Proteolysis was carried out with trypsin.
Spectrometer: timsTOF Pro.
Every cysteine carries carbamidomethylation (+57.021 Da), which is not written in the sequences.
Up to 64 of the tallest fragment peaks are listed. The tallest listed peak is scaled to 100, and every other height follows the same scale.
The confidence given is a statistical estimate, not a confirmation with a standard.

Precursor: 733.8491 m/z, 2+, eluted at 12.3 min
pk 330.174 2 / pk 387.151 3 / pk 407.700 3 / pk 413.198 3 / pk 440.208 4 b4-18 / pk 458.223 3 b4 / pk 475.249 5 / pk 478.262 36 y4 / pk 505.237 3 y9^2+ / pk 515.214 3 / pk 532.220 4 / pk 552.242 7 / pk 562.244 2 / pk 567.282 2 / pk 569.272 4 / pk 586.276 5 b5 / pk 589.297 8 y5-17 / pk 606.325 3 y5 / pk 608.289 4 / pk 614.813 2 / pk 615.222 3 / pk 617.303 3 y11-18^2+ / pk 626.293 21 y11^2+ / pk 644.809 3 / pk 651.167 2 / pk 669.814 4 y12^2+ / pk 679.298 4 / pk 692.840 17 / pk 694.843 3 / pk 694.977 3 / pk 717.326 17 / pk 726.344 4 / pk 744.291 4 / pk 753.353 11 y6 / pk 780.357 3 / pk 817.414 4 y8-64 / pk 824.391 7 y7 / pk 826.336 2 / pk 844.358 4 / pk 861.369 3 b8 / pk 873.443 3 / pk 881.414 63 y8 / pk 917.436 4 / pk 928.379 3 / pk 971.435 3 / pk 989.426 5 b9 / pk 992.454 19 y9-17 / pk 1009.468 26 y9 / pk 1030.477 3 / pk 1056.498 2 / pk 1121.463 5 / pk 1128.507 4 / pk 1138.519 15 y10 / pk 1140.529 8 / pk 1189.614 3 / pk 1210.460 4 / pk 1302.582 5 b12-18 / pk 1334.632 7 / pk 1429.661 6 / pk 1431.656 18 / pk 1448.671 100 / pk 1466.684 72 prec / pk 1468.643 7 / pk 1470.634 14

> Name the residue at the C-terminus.
It is lysine (K).

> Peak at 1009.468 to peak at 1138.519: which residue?
The two peaks differ by 129.051; this matches glutamate (E), residue mass 129.043.

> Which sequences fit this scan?
QSLEQGAM[Oxidation]QPSFK
Reliability: 99%
Also possible: none found

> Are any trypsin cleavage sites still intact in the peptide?
None.